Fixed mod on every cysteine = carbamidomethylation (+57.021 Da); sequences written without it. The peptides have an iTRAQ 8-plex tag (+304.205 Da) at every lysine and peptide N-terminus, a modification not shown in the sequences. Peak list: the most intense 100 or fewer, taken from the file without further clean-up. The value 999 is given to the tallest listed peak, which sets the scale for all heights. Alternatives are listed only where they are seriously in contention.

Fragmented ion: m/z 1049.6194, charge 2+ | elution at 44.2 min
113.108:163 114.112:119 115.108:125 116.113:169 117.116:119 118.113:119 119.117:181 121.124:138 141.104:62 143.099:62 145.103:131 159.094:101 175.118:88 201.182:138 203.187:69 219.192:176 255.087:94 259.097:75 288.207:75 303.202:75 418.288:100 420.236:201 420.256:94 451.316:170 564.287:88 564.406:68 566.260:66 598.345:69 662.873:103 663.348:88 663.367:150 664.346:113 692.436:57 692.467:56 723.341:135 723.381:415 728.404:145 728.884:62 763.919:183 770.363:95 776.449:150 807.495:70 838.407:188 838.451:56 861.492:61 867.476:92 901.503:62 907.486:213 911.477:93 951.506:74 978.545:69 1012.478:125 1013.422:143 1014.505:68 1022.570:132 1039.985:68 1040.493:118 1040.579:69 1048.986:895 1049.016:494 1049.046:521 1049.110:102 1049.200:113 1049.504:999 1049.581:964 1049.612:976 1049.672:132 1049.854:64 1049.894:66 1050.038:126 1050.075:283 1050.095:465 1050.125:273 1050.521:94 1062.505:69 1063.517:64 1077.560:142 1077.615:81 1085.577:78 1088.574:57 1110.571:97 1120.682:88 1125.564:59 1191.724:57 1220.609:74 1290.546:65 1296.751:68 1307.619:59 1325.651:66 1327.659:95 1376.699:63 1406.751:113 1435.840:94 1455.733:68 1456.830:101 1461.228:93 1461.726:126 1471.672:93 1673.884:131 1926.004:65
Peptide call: DGSVLMAVTLDQLK (prob. 99%)
Mods: only the fixed ones
Bonds covered: 10 of 13
Observed mass: 2097.224 Da
Annotated peaks: tag reporter at 113.108, tag reporter at 114.112, tag reporter at 115.108, tag reporter at 116.113, tag reporter at 117.116, tag reporter at 118.113, tag reporter at 119.117, b1 at 420.236, y1 at 451.316, b3 at 564.287, y2 at 564.406, b4 at 663.367, y3 at 692.467, b5 at 776.449, y4 at 807.495, b6 at 907.486, p++ at 1049.612, y7 at 1120.682, y8 at 1191.724, b11 at 1406.751, y10 at 1435.840

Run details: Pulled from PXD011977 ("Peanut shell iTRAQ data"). Source species: Arachis hypogaea. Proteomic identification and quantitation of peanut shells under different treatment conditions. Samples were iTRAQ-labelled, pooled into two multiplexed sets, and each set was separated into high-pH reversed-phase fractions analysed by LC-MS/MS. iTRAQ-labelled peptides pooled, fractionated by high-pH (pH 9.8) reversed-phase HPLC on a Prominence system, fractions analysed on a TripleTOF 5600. Sample conditions: run type: fraction series; material: shell; extract: high-pH reversed-phase peptide fraction; itraq channels: mixed treatment conditions. Enzyme used for proteolysis: trypsin. The mass spectrometer used for acquisition was TripleTOF 5600.